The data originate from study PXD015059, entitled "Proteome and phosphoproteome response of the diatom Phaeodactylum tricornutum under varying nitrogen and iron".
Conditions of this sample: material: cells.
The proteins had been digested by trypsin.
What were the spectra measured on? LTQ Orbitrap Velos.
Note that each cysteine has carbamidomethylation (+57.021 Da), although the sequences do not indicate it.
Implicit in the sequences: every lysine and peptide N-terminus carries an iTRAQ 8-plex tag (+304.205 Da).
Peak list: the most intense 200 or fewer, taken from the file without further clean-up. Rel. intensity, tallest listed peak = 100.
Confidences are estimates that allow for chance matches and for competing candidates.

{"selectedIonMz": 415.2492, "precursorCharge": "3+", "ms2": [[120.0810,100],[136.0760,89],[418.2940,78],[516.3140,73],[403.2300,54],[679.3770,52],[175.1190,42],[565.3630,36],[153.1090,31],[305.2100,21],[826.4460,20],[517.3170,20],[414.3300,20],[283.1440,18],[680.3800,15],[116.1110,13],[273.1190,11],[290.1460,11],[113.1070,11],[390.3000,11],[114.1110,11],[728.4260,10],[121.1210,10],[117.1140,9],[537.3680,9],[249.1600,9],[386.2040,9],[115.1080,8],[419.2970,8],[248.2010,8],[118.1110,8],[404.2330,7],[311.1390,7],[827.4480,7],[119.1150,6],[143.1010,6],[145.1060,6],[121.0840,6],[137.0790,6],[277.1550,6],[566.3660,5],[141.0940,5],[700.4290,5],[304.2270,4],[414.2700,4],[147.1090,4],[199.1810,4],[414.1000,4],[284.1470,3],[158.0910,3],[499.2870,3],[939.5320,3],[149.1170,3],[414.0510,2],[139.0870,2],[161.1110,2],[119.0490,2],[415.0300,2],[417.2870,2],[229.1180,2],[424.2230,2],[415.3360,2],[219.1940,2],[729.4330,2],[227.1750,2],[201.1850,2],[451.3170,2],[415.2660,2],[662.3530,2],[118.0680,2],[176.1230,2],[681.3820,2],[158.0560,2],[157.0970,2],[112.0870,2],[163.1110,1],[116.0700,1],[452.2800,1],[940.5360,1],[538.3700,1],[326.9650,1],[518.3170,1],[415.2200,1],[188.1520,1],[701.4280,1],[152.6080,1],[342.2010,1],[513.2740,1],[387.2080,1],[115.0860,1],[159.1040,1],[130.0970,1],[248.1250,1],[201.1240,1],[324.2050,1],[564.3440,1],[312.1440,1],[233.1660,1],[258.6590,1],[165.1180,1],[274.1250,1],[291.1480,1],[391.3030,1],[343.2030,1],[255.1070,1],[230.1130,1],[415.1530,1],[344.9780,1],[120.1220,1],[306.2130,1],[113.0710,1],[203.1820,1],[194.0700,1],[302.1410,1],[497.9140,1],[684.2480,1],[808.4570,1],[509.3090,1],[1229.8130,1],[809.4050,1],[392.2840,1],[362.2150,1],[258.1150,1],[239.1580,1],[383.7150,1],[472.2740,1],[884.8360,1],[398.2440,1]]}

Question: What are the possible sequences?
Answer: IFYLLDR
Match probability: 0.99

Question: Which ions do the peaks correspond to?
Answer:
136.08 immonium Y
418.29 b1
516.31 y4
403.23 y3
679.38 y5
175.12 y1
565.36 b2
305.21 tag ion
826.45 y6
517.32 y4 isotope
283.14 internal-FY-28
680.38 y5 isotope
116.11 reporter
273.12 y2-17
290.15 y2
113.11 reporter
390.30 a1
114.11 reporter
728.43 b3
121.12 reporter
117.11 reporter
537.37 a2
249.16 internal-YL-28
386.20 y3-17
115.11 reporter
419.30 b1 isotope
118.11 reporter
404.23 y3 isotope
311.14 internal-FY
827.45 y6 isotope
119.12 reporter
137.08 immonium Y isotope
277.16 internal-YL
566.37 b2 isotope
700.43 a3
199.18 internal-LL-28
284.15 internal-FY-28 isotope
158.09 y1-17
499.29 y4-17
229.12 internal-LD
424.22 internal-FYL
729.43 b3 isotope
227.18 internal-LL
662.35 y5-17
176.12 y1 isotope
681.38 y5 2nd isotope
112.09 immonium R-17
538.37 a2 isotope
518.32 y4 2nd isotope
701.43 a3 isotope
342.20 internal-LLD
387.21 y3-17 isotope
201.12 internal-LD-28
312.14 internal-FY isotope
258.66 y4^2+
274.13 y2-17 isotope
291.15 y2 isotope
391.30 a1 isotope
120.12 reporter
306.21 tag ion isotope

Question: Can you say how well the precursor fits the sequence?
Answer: Theoretical m/z 415.2499; mass error -1.7 ppm.

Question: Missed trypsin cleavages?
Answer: Missed sites: 0.

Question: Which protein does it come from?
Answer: ABC transmembrane type-1 domain-containing protein (PTTT1_LOCUS41032, A0A8J9TAL0), residues 162 to 168.

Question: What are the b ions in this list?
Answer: b1, b2 and b3.